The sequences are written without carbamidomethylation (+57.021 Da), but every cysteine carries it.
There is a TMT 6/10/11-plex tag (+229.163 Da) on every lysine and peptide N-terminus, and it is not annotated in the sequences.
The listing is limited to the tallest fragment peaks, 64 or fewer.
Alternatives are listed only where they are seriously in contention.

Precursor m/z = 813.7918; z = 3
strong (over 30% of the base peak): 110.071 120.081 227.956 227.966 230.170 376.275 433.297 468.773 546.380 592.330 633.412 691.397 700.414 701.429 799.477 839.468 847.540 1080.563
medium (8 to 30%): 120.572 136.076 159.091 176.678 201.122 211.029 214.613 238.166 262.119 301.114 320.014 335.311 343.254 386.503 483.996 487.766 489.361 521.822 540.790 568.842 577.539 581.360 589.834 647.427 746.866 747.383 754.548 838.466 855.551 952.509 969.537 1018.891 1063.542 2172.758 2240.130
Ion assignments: 120.081 = F immonium; 230.170 = tag ion; 301.114 = int GNE; 376.275 = y1; 433.297 = y2; 546.380 = y3; 592.330 = b3; 633.412 = y4; 691.397 = b4; 838.466 = b5; 847.540 = y6; 952.509 = b6; 1063.542 = b7-NH3; 1080.563 = b7
Putative peptide: NTFVFNQIGNEVTISLGK (confidence 99%)
Mods: only the fixed ones | Formula: C105[13C]8H181N25[15N]2O32 | Precursor error: -1.6 ppm | Neutral mass: 2438.354 Da | Order not shown by the fragments: N1-F3, I8-V12, T13-I14

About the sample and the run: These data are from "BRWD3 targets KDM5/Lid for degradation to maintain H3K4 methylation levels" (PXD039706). Source organism: Drosophila melanogaster. The sample: material: embryos; time: 18-24 h after egg laying; extract: anti-HA immunoprecipitation; mixed conditions: BRWD3-HA IP and Oregon-R control IP, 3 replicates each. Protease for the digest: trypsin. These are HCD spectra acquired on Orbitrap Fusion.